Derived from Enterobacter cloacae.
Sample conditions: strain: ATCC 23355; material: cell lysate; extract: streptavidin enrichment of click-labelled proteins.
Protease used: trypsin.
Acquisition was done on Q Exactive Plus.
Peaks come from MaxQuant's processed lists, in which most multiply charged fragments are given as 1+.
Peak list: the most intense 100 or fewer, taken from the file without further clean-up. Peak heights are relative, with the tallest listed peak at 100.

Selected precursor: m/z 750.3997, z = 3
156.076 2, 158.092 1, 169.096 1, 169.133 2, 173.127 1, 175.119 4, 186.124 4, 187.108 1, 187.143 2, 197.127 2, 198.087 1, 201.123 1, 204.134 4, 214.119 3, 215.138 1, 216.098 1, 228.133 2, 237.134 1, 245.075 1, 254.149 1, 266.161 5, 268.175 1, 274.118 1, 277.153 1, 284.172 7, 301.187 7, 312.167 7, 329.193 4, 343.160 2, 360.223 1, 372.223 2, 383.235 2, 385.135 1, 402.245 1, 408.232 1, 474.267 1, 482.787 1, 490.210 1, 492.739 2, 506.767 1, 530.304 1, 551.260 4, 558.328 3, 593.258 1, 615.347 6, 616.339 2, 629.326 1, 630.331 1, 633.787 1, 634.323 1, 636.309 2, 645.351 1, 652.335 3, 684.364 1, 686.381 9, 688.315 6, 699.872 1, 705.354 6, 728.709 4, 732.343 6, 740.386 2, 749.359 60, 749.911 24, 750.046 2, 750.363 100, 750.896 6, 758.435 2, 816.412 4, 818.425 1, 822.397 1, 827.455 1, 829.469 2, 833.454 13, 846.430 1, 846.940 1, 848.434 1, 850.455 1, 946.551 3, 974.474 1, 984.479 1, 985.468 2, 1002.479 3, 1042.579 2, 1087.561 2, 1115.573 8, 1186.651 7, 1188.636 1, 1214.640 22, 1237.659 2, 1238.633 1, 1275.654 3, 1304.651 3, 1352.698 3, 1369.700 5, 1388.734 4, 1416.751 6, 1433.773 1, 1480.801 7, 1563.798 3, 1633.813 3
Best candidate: AGLGHDHKPVGSFLFAGPTGVGK
ID confidence: 99%
Modified residues: none; Calculated monoisotopic mass: 2248.1753 Da; Intensity explained: 18%; Cleavages seen: 11 of 22; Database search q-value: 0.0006; Observed mass: 2248.177 Da; Order not fixed by the main ion series: A1-D6, P9-V10, G11-F13, P18-T19, G20-V21, G22-K23
Fragment matches: 186.124 -> y2-H2O; 187.108 -> y2-NH3; 204.134 -> y2; 214.119 -> int(GVG); 228.133 -> int(GLG); 254.149 -> int(PVG); 360.223 -> y4; 408.232 -> y9-H2O++; 506.767 -> b10++; 551.260 -> b6; 558.328 -> y6; 615.347 -> y7; 652.335 -> b13++; 686.381 -> y8; 688.315 -> b7; 699.872 -> b14-H2O++; 816.412 -> b8; 833.454 -> y9; 846.430 -> b17++; 946.551 -> y10; 1237.659 -> y13; 1416.751 -> b14; 1433.773 -> y15; 1563.798 -> b15